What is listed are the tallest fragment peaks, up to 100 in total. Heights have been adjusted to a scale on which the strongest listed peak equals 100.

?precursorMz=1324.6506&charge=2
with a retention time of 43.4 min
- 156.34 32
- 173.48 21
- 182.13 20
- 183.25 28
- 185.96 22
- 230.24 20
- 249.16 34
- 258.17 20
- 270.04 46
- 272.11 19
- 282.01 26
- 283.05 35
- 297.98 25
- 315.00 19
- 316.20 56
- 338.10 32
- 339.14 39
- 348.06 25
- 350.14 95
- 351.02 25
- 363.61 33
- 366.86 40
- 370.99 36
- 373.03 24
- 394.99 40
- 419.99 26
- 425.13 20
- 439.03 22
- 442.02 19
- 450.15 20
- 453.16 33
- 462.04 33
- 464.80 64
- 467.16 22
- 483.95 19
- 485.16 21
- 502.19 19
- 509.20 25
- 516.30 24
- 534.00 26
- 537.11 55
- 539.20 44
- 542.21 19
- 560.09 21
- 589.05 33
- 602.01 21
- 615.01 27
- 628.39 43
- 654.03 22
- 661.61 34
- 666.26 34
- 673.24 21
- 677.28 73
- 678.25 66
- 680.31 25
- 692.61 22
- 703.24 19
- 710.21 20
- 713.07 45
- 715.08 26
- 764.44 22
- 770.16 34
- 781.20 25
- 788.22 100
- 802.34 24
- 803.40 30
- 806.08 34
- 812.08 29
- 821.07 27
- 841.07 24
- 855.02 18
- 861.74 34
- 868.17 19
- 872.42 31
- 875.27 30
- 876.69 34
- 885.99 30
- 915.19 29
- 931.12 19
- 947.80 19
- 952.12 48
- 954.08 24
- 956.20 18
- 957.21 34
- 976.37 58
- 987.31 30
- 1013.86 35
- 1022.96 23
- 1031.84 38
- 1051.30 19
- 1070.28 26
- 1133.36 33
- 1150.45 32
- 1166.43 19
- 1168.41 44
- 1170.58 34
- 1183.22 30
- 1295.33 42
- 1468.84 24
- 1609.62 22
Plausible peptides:
1. YWLDPLPIELIEDMNEPIYER: 0.90
PTMs: none | Elemental formula: C123H182N26O37S | Monoisotopic mass: 2647.2880 Da | Precursor error: -0.5 ppm | Intensity explained: 17% | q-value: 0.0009 | Protein: Protein virilizer (vir, Q9W1R5) | Location: 1631-1651 | Organism: Drosophila melanogaster | Measured neutral mass: 2647.287 Da | Stretches of unproven order: Y1-W2, L3-P5, P7-I11, M14-N15, P17-I18, Y19-R21
Assignments:
350.14: b2
351.02: b2 iso1
450.15: y3-NH3
467.16: y3
560.09: b4-H2O
677.28: y5
788.22: b6
806.08: y6
931.12: y15^2
987.31: y16^2
1051.30: y8
1166.43: y9
1295.33: y10

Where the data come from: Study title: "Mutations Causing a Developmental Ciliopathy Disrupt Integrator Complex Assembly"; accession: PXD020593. Organisms in this study: Drosophila melanogaster and Homo sapiens. Experimental condition: strain: S2. Enzyme used for proteolysis: trypsin. Instrument: Orbitrap Fusion. MS2 resolution: low (0.5 m/z tolerance).